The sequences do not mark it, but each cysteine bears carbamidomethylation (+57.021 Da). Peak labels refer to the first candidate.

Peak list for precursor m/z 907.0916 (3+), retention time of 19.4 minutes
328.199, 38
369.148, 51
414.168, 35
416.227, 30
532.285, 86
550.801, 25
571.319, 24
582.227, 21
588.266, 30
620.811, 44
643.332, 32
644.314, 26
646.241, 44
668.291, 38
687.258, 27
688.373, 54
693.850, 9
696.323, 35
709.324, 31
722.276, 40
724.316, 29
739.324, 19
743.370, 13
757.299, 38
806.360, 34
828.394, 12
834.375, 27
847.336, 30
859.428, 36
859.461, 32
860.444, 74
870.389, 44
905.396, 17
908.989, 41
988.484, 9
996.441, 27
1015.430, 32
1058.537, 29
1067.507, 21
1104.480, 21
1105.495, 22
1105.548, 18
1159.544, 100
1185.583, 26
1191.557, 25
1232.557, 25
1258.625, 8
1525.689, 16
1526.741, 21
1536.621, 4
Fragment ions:
532.285 y6
688.373 y8 +GV
859.428 y11 +GGG
988.484 y12 +E
1159.544 y15 +GGG
1258.625 y16 +V
693.850 y18^2+ +GA
834.375 b11
1104.480 b14 +QAA
1232.557 b16 +AG
620.811 y16-H2O^2+
1526.741 y20-H2O
646.241 b9-H2O
1015.430 b13-H2O
Matches:
  SGSGSGSGSGIQAAAGTGAVGGGEGGGGVAAGSAR - probable, 90%
Mods: none
Monoisotopic mass: 2718.2553 Da
Share of listed intensity explained: 33%
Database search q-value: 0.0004
Source protein: Uncharacterized protein (CHLRE_09g411300v5, A0A2K3DFL2)
Residues: 271-305
Protein's organism: Chlamydomonas reinhardtii
Measured neutral mass: 2718.253 Da
Order taken from the database: S1-I11, Q12-A14, A15-G16, G18-A19, G28-V29, A30-R35

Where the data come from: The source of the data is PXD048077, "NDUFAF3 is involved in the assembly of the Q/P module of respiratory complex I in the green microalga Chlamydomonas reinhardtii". Species sampled: Chlamydomonas reinhardtii. Conditions of this sample: material: purified mitochondria; extract: immunoprecipitation eluate. Enzymatic digestion was performed using trypsin. For these measurements the instrument was Q Exactive.